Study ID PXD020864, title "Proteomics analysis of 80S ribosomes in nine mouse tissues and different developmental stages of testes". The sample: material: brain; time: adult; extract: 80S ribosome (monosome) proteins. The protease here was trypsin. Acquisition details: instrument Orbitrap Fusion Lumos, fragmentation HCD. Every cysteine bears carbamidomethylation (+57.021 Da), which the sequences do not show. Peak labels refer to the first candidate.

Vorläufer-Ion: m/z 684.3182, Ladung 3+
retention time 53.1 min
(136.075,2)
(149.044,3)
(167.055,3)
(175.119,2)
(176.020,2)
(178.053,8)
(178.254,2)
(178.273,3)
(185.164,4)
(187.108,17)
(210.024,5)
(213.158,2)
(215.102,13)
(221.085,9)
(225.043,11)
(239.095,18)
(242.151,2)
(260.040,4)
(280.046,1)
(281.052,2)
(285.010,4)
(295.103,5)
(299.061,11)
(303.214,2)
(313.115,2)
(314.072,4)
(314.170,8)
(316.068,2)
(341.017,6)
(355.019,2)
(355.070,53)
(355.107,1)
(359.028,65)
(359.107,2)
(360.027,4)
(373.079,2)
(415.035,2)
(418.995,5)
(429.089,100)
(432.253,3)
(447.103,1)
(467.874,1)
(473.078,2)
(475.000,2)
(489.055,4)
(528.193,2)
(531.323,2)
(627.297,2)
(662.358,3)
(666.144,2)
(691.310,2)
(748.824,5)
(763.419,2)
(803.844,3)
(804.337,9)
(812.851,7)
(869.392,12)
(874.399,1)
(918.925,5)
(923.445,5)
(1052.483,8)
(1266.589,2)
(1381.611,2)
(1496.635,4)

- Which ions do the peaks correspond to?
  - 175.12: y1
- 187.11: a2
- 215.10: b2
- 303.21: y2
- 314.17: b3
- 432.25: y3
- 531.32: y4
- 662.36: y5
- 691.31: y11²⁺
- 748.82: y12²⁺
- 763.42: y6
- 803.84: y13-H2O²⁺
- 804.34: y13-NH3²⁺
- 812.85: y13²⁺
- 869.39: y14²⁺
- 918.93: y15²⁺
- 923.45: y7
- 1052.48: y8
- 1266.59: y10
- 1381.61: y11
- 1496.64: y12

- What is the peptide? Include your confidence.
  DVVIQDDDVECTMVEKR
How sure: 99%

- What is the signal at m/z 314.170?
  The signal at m/z 314.170 is annotated b3: the first 3 residues (DVV), charge 1+.

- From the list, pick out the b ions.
  b2 and b3.

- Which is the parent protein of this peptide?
  Protein kinase C alpha type (Prkca, P20444), residues 373 to 389; the same sequence is also encoded elsewhere (other genes: 1).